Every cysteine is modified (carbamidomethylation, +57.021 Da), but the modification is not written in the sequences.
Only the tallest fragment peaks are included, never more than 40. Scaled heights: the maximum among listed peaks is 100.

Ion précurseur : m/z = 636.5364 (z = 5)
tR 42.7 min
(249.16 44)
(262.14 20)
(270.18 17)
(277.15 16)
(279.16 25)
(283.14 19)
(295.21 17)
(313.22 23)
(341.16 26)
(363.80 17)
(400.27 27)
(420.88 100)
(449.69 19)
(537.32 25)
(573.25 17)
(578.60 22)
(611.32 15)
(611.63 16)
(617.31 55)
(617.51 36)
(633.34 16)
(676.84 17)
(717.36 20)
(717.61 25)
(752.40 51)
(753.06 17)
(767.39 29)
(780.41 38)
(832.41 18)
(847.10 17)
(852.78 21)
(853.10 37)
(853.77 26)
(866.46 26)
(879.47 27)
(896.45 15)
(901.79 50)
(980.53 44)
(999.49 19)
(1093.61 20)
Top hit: AKLYFDSVGHYSRPDVLHLTVNEHPRK [90%]
PTMs: none; Calculated mass: 3177.6472 Da; Matched intensity: 38%; Backbone bonds with an ion: 10 of 26; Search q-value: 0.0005; Neutral mass: 3177.646 Da
Interpreted peaks: [(295.21, "b3-H2O"), (313.22, "b3"), (400.27, "y3"), (537.32, "y4"), (752.40, "y19 3+"), (767.39, "b20 3+"), (780.41, "y6"), (852.78, "y22 3+"), (853.10, "y22 3+ iso1"), (879.47, "y7"), (901.79, "y23 3+"), (980.53, "y8"), (1093.61, "y9")]

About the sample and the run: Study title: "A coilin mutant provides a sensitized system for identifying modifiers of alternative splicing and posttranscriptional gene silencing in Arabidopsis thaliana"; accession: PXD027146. The sample was prepared from Arabidopsis thaliana. Recorded for this sample: strain: Col-0; material: seedlings; time: 2 weeks old. Proteolysis: trypsin. Which instrument and fragmentation? Q Exactive and HCD.